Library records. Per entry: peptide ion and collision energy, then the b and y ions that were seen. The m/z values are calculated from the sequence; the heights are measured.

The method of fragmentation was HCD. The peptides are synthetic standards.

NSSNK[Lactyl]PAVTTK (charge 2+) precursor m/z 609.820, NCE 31
147.1128|17 y1+;202.0822|37 b2+;
248.1605|13 y2+;289.1143|3 b3+;
302.1403|1 b5++;308.6869|1 y6++;
349.2082|35 y3+;350.6667|1 b6++;
403.1572|8 b4+;408.7449|4 y7++;
448.2766|9 y4+;465.7664|2 y8++;
486.2433|1 b9++;509.2824|2 y9++;
519.3137|6 y5+;552.7984|1 y10++;
603.2733|13 b5+;616.3665|100 y6+;
771.3632|4 b7+;816.4825|22 y7+;
870.4316|7 b8+;930.5255|15 y8+;
971.4792|1 b9+;1017.5575|27 y9+;
1104.5895|2 y10+

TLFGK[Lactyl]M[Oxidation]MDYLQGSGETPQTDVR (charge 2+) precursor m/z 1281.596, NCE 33
175.1190|36 y1+;215.1390|13 b2+;
274.1874|100 y2+;389.2143|10 y3+;
490.2620|11 y4+;618.3206|4 y5+;
619.3450|6 b5+;715.3734|97 y6+;
766.3804|5 b6+;816.4210|40 y7+;
1002.4850|17 y9+;1089.5171|18 y10+;
1146.5386|69 y11+;1274.5972|30 y12+;
1387.6812|35 y13+;1550.7445|14 y14+;
1665.7715|6 y15+;1796.8120|5 y16+

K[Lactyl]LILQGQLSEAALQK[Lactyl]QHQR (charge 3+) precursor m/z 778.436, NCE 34
175.1190|93 y1+;303.1775|19 y2+;
314.2074|100 b2+;427.2915|64 b3+;
440.2365|41 y3+;540.7991|10 y8++;
568.2950|17 y4+;740.8970|22 y12++;
768.4111|35 y5+;833.4370|29 y14++;
896.4697|43 y6+;897.4663|27 y15++;
954.0083|22 y16++;1009.5538|31 y7+;
1010.5504|41 y17++;1080.5908|50 y8+;
1151.6279|42 y9+;1280.6705|25 y10+;
1367.7026|51 y11+;1480.7866|15 y12+;
1665.8667|20 y14+

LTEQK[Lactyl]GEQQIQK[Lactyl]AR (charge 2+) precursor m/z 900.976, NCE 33
175.1190|11 y1+;215.1390|6 b2+;
246.1561|14 y2+;344.1816|2 b3+;
446.2722|18 y3+;472.2402|6 b4+;
574.3307|31 y4+;665.3597|3 y10++;
672.3563|6 b5+;687.4148|18 y5+;
729.3777|2 b6+;729.3890|2 y11++;
815.4734|18 y6+;858.4203|2 b7+;
943.5320|26 y7+;986.4789|1 b8+;
1072.5746|14 y8+;1114.5375|2 b9+;
1129.5961|100 y9+;1227.6216|1 b10+;
1329.7122|34 y10+;1457.7706|9 y11+;
1586.8132|5 y12+;1687.8610|1 y13+

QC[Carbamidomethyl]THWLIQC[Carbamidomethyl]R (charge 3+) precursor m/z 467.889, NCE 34
175.1190|76 y1+;289.0965|5 b2+;
335.1496|25 y2+;463.2082|100 y3+;
506.7609|7 y7++;527.2031|9 b4+;
576.2922|94 y4+;689.3763|54 y5+;
875.4556|30 y6+

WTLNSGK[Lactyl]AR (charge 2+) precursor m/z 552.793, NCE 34
175.1190|21 y1+;246.1561|12 y2+;
288.1343|18 b2+;446.2722|5 y3+;
503.2936|27 y4+;590.3256|40 y5+;
704.3686|74 y6+;817.4526|100 y7+;
918.5003|50 y8+

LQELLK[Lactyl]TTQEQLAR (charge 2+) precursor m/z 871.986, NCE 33
175.1190|29 y1+;242.1499|49 b2+;
246.1561|13 y2+;359.2401|8 y3+;
371.1925|54 b3+;484.2766|24 b4+;
487.2987|10 y4+;744.3999|25 y6+;
845.4476|45 y7+;946.4952|100 y8+;
1146.6113|94 y9+;1259.6954|52 y10+;
1372.7794|24 y11+;1501.8220|28 y12+